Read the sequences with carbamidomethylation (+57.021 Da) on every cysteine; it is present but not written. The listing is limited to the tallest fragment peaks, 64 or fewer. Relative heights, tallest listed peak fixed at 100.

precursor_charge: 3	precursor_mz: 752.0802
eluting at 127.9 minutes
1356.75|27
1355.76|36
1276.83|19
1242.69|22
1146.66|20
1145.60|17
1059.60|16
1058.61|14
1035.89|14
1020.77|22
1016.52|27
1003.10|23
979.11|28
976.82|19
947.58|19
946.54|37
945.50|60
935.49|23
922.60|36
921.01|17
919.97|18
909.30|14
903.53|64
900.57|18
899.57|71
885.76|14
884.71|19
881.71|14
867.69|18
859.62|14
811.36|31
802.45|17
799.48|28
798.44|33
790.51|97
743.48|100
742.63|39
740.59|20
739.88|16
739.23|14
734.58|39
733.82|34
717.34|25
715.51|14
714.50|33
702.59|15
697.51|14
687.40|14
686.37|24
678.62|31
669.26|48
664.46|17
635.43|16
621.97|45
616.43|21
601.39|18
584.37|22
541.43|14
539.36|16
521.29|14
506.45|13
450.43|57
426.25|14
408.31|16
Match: ALLLSSEDLGKDLPSVEALQR
Est. probability: 0.99
Mods: none; Formula: C98H168N26O34; Precursor mass error: -1.3 ppm; Intensity explained: 30%; Backbone bonds with an ion: 11 of 20; Order taken from the database: A1-L2, S5-E7, D8-D12, S15-V16, Q20-R21
Interpreted peaks: {"899.57": "y8", "450.43": "y8++", "621.97": "b12++", "922.60": "y17++", "1355.76": "b13", "714.50": "b7", "678.62": "b13++", "979.11": "y18++", "1356.75": "b13 iso1", "1242.69": "b12", "616.43": "y5", "884.71": "b17++", "976.82": "b19++", "919.97": "b18++", "900.57": "y8 iso1", "802.45": "y7", "1035.89": "y19++"}

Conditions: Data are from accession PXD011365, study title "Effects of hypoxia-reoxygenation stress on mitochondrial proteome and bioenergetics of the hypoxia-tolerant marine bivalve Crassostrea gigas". The sample under study is from Magallana gigas. Recorded for this sample: material: gill mitochondria; extract: phosphoprotein-enriched mitochondrial proteins. Protease used: trypsin. Acquired with CID fragmentation. The fragment scans are low resolution (about ±0.5 m/z).